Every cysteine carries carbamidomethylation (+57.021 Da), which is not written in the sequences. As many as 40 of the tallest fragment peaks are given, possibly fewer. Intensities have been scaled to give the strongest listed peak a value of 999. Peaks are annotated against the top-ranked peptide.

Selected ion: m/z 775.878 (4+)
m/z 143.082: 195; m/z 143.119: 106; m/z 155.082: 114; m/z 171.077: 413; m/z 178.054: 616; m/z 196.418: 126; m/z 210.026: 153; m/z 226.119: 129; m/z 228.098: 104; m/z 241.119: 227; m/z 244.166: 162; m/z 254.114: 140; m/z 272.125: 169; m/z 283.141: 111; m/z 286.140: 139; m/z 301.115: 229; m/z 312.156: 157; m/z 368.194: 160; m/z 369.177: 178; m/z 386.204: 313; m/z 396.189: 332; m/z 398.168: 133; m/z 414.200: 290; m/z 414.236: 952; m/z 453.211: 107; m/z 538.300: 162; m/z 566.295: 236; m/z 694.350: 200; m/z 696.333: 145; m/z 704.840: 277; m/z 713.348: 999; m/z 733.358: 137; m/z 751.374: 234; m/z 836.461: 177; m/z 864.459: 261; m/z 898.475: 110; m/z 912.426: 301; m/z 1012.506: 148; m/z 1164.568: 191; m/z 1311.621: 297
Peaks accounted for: 244.166 y2; 414.236 y4; 713.348 y7; 1012.506 y10; 1311.621 y13; 704.840 y14++; 733.358 y15++; 912.426 y19++; 301.115 b4; 414.200 b5; 1164.568 b13; 396.189 b5-H2O; 386.204 a5; 143.082 internal P(ox)G-CO; 155.082 internal GP; 171.077 internal P(ox)G; 226.119 internal PQ; 254.114 internal P(ox)GT-H2O; 272.125 internal P(ox)GT; 283.141 internal GPQ; 453.211 internal P(ox)GPQG; 566.295 internal P(ox)GPQGL
Candidate: GDAGLP(ox)GPQGLQGLP(ox)GTSGPP(ox)GENGKP(ox)GEP(ox)GPK (confidence 0.35)
Neutral mass: 3099.483 Da

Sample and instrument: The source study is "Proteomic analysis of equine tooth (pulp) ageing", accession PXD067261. Sample: Equus caballus. Sample conditions: material: dental pulp of cheek tooth; extract: guanidine hydrochloride extract. Digested with trypsin. The mass spectrometer used for acquisition was Q Exactive HF.